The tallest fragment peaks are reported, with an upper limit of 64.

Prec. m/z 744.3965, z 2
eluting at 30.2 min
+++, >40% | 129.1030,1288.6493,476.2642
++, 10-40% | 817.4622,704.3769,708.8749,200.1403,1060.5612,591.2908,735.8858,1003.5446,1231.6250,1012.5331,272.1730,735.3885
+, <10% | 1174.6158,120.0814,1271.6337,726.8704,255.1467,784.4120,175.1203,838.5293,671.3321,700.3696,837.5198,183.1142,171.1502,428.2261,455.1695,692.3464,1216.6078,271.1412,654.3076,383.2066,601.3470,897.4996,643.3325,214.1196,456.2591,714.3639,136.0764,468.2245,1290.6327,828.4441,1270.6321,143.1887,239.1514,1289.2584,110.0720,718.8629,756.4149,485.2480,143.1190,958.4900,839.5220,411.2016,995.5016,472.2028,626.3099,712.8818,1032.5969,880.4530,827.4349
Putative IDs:
#1 AKGGNGWLLDGFPR | 0.99
Molecular formula: C68H102N20O18
Precursor mass error: +7.0 ppm
Bond coverage: 12 of 13
Measured neutral mass: 1486.778 Da
Order taken from the database: G11-F12
Explained peaks:
- y1 +R, 175.12
- y2 +P, 272.17
- y4 +GF, 476.26
- y5 +D, 591.29
- y6 +L, 704.38
- y7 +L, 817.46
- y8 +W, 1003.54
- y9 +G, 1060.56
- y10 +N, 1174.62
- y11 +G, 1231.63
- y12 +G, 1288.65
- y13++ +K, 708.87
- b2 +AK, 200.14
- b5 +GGN, 428.23
- b6 +G, 485.25
- b7 +W, 671.33
- b8 +L, 784.41
- b9 +L, 897.50
- b10 +D, 1012.53
- b12 +GF, 1216.61
- y2-NH3, 255.15
- y12-H2O, 1270.63
- y12-NH3, 1271.63
- y13-NH3++, 700.37
- b2-NH3, 183.11
- b3-H2O, 239.15
- b5-NH3, 411.20
- b6-NH3, 468.22
- b7-NH3, 654.31
- b10-NH3, 995.50
- a7, 643.33
- a8, 756.41
- prec-H2O++, 735.39
- prec-NH3++, 735.89
- imm. F, 120.08

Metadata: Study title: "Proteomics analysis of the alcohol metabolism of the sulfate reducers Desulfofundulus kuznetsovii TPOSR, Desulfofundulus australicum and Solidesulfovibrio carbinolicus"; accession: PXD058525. Conditions of this sample: material: cells; genotype: wild type; treatment: electron donor: ethanol; dose: 20 mM; medium: sulfate basal medium with cobalt and vitamin B12; time: mid-exponential phase. Peptides were generated by digestion with trypsin. Acquisition details: instrument Orbitrap Exploris 480, fragmentation HCD.